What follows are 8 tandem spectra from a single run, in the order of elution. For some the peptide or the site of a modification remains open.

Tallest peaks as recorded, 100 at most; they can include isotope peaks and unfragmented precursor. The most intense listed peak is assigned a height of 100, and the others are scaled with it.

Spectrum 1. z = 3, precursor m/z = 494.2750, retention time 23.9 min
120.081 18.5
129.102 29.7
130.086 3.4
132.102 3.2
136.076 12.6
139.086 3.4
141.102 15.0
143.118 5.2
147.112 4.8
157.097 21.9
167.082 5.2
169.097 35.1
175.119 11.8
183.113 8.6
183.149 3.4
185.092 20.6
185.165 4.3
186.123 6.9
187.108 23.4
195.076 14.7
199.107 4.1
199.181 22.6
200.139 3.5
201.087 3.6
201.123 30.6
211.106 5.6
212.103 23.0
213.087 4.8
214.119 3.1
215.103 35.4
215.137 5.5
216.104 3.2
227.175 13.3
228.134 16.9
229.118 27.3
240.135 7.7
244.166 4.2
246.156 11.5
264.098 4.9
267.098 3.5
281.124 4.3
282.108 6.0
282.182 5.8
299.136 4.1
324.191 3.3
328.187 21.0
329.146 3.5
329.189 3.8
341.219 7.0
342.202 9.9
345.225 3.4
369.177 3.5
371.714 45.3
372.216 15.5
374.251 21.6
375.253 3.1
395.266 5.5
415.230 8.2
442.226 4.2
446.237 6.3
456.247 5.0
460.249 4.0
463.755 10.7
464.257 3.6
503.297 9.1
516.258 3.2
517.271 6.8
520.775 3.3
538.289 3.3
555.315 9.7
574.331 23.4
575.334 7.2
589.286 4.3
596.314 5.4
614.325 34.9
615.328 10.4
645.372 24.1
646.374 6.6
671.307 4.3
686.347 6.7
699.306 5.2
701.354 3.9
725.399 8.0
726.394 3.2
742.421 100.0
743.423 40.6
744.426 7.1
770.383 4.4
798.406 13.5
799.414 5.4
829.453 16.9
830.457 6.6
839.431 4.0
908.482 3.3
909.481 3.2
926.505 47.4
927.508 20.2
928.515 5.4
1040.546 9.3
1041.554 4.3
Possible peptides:
#1 VDLLNPSPAAEARK: high, 99%
Precursor error: -0.9 ppm
Bond coverage: 11 of 13
Ion assignments: 129.10 (y1-H2O); 130.09 (y1-NH3); 141.10 (internal PA-CO); 147.11 (y1); 157.10 (internal PS-CO); 167.08 (internal PS-H2O); 169.10 (internal PA); 185.09 (internal PS); 187.11 (a2); 199.18 (internal LL-CO); 200.14 (internal LN-CO); 201.09 (internal AE); 201.12 (internal DL-CO); 212.10 (internal NP); 215.10 (b2); 216.10 (b2 13C); 227.18 (internal LL); 228.13 (internal LN); 229.12 (internal DL); 240.14 (internal PAA); 281.12 (internal NPS-H2O); 299.14 (internal NPS); 328.19 (b3); 329.19 (b3 13C); 341.22 (internal LLN); 342.20 (internal DLL); 369.18 (internal PAAE); 371.71 (y7++); 372.22 (y7++ 13C); 374.25 (y3); 375.25 (y3 13C); 415.23 (y8++); 456.25 (internal DLLN); 463.76 (y9++); 464.26 (y9++ 13C); 503.30 (y4); 520.78 (y10++); 538.29 (b5-NH3); 555.32 (b5); 574.33 (y5); 575.33 (y5 13C); 596.31 (internal PAAEAR); 645.37 (y6); 646.37 (y6 13C); 725.40 (y7-NH3); 742.42 (y7); 743.42 (y7 13C); 744.43 (y7 13C2); 829.45 (y8); 830.46 (y8 13C); 926.51 (y9); 927.51 (y9 13C); 928.52 (y9 13C2); 1040.55 (y10); 1041.55 (y10 13C)

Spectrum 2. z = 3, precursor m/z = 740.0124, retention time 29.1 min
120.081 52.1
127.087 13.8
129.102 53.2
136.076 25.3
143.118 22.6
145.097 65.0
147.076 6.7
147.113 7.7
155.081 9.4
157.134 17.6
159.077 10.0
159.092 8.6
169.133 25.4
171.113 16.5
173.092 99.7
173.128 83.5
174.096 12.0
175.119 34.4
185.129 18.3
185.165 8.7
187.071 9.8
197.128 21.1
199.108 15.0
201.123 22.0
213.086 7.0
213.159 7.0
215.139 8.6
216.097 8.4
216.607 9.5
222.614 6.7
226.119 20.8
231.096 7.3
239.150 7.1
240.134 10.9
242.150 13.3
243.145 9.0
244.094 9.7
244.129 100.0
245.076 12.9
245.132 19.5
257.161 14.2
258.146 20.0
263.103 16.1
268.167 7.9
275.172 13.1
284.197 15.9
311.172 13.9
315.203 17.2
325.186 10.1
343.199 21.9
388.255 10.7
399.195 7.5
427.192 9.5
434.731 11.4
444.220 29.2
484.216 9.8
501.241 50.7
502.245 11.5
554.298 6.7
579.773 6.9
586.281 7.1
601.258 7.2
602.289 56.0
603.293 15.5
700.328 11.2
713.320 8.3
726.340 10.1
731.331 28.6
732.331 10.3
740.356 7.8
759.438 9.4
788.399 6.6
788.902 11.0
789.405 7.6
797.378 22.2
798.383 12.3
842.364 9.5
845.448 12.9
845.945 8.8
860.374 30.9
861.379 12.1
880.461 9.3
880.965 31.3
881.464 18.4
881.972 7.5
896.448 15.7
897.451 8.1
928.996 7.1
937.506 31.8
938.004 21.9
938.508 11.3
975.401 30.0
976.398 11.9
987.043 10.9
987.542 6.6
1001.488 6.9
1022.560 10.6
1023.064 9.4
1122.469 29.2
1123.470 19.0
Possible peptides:
#1 SLPVNKDGDAVFDEETGPGDR: fairly high, 90%
Precursor error: -1.4 ppm
Bond coverage: 9 of 20
Ion assignments: 120.08 (imm F); 173.13 (a2); 175.12 (y1); 201.12 (b2); 222.61 (y4++); 244.09 (internal GDA); 311.17 (internal PVN); 427.19 (y4-NH3); 444.22 (y4); 484.22 (y5-NH3); 501.24 (y5); 502.25 (y5 13C); 602.29 (y6); 603.29 (y6 13C); 713.32 (y7-H2O); 731.33 (y7); 732.33 (y7 13C); 842.36 (y8-H2O); 860.37 (y8); 861.38 (y8 13C); 975.40 (y9); 976.40 (y9 13C); 1122.47 (y10); 1123.47 (y10 13C)

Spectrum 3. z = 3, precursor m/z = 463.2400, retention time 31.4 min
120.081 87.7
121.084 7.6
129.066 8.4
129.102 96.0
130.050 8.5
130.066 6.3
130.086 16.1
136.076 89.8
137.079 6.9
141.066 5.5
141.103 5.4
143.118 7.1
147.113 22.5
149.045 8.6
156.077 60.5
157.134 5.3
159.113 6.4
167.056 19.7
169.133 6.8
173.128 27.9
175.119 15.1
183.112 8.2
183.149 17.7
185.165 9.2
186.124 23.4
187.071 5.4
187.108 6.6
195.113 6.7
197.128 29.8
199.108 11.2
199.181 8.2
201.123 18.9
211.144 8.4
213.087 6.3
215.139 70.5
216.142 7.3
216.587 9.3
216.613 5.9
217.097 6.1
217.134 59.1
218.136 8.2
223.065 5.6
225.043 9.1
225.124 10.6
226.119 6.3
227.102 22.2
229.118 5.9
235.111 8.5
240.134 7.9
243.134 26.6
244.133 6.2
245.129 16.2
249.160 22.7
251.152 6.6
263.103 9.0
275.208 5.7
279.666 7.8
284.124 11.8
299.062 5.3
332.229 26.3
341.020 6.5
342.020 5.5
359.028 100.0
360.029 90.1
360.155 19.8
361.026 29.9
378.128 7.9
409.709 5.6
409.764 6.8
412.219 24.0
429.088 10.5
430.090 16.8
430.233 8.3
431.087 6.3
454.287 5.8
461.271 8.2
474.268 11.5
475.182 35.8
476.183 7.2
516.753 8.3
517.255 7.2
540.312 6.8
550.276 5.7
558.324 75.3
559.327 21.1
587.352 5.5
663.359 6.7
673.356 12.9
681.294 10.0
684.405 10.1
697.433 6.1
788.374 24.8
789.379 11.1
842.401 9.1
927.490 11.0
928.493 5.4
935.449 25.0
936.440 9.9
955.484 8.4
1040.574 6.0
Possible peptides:
#1 ELLPFDDPEGKK: high, 99%
Precursor error: -3.5 ppm
Bond coverage: 10 of 11
Ion assignments: 120.08 (imm F); 121.08 (imm F 13C); 129.10 (y1-H2O); 130.09 (y1-NH3); 147.11 (y1); 215.14 (a2); 216.14 (a2 13C); 225.12 (b2-H2O); 243.13 (b2); 275.21 (y2); 279.67 (y5++); 284.12 (internal PEG); 332.23 (y3); 360.16 (internal PFD); 378.13 (internal FDD); 412.22 (internal PEGK); 461.27 (y4); 475.18 (internal PFDD); 476.18 (internal PFDD 13C); 516.75 (y9++); 517.26 (y9++ 13C); 540.31 (y5-H2O); 558.32 (y5); 559.33 (y5 13C); 673.36 (y6); 788.37 (y7); 789.38 (y7 13C); 935.45 (y8)

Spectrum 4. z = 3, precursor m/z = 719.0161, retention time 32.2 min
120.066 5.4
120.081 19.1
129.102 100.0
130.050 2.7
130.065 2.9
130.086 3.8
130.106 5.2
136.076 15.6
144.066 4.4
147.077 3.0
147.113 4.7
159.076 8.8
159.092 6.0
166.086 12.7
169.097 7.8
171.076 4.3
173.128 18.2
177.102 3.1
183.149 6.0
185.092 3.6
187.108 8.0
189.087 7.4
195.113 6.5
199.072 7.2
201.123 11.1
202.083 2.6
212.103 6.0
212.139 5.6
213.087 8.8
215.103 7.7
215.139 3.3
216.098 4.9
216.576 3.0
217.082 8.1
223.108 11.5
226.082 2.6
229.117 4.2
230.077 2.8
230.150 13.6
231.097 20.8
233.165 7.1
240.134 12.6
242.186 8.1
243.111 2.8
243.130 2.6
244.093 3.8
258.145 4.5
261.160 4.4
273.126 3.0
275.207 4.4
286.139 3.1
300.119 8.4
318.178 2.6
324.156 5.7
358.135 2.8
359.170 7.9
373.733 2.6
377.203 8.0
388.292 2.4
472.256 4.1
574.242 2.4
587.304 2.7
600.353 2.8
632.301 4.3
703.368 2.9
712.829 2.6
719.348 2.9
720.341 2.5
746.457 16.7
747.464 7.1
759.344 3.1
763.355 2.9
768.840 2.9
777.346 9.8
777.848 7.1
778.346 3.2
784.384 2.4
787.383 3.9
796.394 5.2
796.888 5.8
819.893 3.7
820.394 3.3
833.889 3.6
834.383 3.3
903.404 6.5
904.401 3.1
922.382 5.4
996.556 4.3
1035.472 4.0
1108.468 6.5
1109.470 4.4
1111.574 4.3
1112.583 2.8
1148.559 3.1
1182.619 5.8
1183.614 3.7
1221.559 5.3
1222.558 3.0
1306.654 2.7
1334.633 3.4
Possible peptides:
#1 VDNTSNQDVADSYPNFLKK: fairly high, 90%
Precursor error: +1.6 ppm
Bond coverage: 8 of 18
Ion assignments: 120.08 (imm F); 129.10 (y1-H2O); 130.09 (y1-NH3); 136.08 (imm Y); 147.11 (y1); 187.11 (a2); 215.10 (b2); 275.21 (y2); 373.73 (y6++); 388.29 (y3); 746.46 (y6); 747.46 (y6 13C); 996.56 (y8); 1111.57 (y9); 1112.58 (y9 13C); 1182.62 (y10); 1183.61 (y10 13C)

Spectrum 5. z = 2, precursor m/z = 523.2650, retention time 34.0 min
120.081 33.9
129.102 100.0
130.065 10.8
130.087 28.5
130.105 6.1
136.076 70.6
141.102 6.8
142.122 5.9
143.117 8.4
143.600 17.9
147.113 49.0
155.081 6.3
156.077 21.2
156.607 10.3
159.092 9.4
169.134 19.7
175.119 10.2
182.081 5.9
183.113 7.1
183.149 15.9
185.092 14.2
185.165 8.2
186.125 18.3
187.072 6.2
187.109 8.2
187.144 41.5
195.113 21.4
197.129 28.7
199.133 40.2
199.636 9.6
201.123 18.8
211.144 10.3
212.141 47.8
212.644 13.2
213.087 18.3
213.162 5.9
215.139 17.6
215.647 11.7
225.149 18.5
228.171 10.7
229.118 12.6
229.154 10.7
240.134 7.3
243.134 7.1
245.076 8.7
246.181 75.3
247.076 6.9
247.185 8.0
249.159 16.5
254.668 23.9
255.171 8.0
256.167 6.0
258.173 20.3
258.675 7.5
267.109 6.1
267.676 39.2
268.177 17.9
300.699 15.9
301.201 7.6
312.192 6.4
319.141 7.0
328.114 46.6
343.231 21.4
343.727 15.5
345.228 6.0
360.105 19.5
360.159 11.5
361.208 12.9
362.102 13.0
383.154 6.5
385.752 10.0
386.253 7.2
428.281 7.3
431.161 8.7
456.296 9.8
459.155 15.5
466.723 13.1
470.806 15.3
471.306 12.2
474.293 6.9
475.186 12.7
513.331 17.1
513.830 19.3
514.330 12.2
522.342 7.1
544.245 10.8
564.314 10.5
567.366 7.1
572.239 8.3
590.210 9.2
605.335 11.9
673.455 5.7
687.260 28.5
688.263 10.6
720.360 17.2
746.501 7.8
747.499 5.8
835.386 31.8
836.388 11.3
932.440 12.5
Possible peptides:
#1 LPDDMLDVK: high, 99%
Precursor error: -0.7 ppm
Bond coverage: 8 of 8
Ion assignments: 129.10 (y1-H2O); 130.09 (y1-NH3); 130.11 (y1-H2O 13C); 147.11 (y1); 183.15 (a2); 211.14 (b2); 228.17 (y2-H2O); 229.15 (y2-NH3); 246.18 (y2); 247.19 (y2 13C); 361.21 (y3); 466.72 (y8++); 474.29 (y4); 544.25 (a5); 572.24 (b5); 605.34 (y5); 720.36 (y6); 835.39 (y7); 836.39 (y7 13C); 932.44 (y8)

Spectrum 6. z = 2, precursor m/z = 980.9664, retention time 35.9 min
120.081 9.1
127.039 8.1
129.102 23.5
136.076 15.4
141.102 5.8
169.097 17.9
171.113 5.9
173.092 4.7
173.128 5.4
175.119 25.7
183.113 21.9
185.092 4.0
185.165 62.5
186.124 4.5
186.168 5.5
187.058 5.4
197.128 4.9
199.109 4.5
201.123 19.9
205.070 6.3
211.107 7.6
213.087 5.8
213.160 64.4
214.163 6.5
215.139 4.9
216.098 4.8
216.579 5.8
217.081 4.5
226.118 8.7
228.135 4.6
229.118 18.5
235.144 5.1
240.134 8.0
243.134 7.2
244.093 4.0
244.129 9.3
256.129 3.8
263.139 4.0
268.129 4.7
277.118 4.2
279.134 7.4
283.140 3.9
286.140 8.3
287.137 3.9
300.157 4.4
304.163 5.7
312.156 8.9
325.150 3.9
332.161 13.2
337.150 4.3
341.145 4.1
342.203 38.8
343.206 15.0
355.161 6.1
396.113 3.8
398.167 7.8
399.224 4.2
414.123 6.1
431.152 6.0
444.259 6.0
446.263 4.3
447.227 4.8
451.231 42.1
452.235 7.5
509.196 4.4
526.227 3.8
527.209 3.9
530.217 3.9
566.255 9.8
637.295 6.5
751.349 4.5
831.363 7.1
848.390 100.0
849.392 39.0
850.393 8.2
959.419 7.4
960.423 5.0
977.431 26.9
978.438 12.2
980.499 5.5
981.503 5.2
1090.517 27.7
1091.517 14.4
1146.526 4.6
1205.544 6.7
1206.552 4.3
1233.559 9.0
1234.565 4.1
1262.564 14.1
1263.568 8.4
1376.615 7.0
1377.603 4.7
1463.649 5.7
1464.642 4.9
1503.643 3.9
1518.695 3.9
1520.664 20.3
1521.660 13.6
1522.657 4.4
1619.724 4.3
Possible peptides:
#1 VTELGDLSSEEEEVTPAR: low, 55%
Ion assignments: 173.13 (a2); 175.12 (y1); 183.11 (b2-H2O); 201.12 (b2); 312.16 (b3-H2O); 444.26 (y4); 1146.53 (y10); 1233.56 (y11); 1234.57 (y11 13C); 1518.70 (y14)

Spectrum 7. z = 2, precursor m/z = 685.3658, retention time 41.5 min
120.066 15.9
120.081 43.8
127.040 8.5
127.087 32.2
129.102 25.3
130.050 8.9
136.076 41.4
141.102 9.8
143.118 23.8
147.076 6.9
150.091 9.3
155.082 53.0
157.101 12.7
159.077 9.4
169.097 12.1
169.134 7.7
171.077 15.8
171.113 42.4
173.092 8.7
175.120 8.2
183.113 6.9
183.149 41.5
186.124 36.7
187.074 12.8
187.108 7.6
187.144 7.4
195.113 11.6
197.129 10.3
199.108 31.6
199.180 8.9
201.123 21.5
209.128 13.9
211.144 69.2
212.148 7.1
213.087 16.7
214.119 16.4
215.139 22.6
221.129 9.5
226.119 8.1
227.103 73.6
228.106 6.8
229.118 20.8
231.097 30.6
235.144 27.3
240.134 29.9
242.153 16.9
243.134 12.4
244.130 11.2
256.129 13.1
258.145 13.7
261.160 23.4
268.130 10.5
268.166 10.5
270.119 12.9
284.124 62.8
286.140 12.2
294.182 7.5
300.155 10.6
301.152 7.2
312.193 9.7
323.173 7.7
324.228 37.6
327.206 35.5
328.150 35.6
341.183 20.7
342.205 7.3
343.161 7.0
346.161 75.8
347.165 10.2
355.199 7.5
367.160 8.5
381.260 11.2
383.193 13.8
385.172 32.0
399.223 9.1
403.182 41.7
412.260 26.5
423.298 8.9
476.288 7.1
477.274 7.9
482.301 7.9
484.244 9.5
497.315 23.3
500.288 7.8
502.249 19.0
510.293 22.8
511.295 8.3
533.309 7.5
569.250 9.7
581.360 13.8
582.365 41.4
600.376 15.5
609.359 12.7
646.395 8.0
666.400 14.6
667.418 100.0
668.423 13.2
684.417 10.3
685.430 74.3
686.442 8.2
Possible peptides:
#1 VASTPLIGEVGPET: medium, 80%
Ion assignments: 120.07 (y1); 143.12 (a2); 171.11 (b2); 231.10 (y2-H2O); 240.13 (b3-H2O); 258.15 (b3); 268.13 (internal STP-H2O); 284.12 (internal GPE); 286.14 (internal STP); 294.18 (internal TPL-H2O); 300.16 (internal IGE); 312.19 (internal TPL); 324.23 (internal PLI); 328.15 (y3-H2O); 341.18 (b4-H2O); 343.16 (internal GEVG); 346.16 (y3); 347.17 (y3 13C); 383.19 (internal EVGP); 385.17 (y4-H2O); 399.22 (internal STPL); 403.18 (y4); 484.24 (y5-H2O); 502.25 (y5); 510.29 (internal PLIGE); 511.30 (internal PLIGE 13C); 609.36 (internal PLIGEV)

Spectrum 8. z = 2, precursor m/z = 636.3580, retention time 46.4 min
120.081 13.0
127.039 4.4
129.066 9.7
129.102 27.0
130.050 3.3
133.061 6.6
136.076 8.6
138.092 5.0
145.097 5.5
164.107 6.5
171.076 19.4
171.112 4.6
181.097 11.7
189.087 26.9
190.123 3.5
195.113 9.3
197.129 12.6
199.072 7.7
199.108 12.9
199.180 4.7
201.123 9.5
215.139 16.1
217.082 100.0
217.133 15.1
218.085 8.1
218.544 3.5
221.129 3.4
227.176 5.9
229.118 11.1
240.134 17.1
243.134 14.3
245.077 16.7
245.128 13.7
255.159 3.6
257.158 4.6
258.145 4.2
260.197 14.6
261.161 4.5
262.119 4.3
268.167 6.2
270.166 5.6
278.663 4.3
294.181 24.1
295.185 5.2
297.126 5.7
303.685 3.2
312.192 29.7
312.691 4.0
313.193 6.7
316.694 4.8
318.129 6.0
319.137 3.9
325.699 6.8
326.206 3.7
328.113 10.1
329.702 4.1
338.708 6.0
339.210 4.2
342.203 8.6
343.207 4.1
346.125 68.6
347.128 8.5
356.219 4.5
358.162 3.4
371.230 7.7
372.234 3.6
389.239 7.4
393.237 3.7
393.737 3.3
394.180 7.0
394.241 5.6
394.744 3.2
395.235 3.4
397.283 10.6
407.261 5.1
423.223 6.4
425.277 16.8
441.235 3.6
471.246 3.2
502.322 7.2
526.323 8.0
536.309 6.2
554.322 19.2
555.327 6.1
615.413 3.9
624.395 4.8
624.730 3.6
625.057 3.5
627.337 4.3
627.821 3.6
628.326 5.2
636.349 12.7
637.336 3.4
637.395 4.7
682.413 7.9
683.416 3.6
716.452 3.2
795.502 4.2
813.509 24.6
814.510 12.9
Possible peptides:
#1 TDEIPTLLEKL: high, 99%
Precursor error: -0.5 ppm
Bond coverage: 8 of 10
Ion assignments: 189.09 (a2); 199.07 (b2-H2O); 217.08 (b2); 218.09 (b2 13C); 260.20 (y2); 294.18 (internal IPT-H2O); 295.19 (internal IPT-H2O 13C); 312.19 (internal IPT); 313.19 (internal IPT 13C); 318.13 (a3); 328.11 (b3-H2O); 346.13 (b3); 347.13 (b3 13C); 356.22 (internal LLE); 358.16 (internal DEI); 371.23 (y3-H2O); 372.23 (y3-H2O 13C); 389.24 (y3); 407.26 (y7++); 425.28 (internal IPTL); 441.24 (internal EIPT); 502.32 (y4); 554.32 (internal PTLLE); 555.33 (internal PTLLE 13C); 615.41 (y5); 682.41 (internal PTLLEK); 683.42 (internal PTLLEK 13C); 716.45 (y6); 795.50 (y7-H2O); 813.51 (y7); 814.51 (y7 13C)

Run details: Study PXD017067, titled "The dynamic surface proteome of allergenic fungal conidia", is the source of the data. Conditions of this sample: organism: Alternaria alternata; material: resting conidia. Protease: trypsin. Acquisition was done on Q Exactive.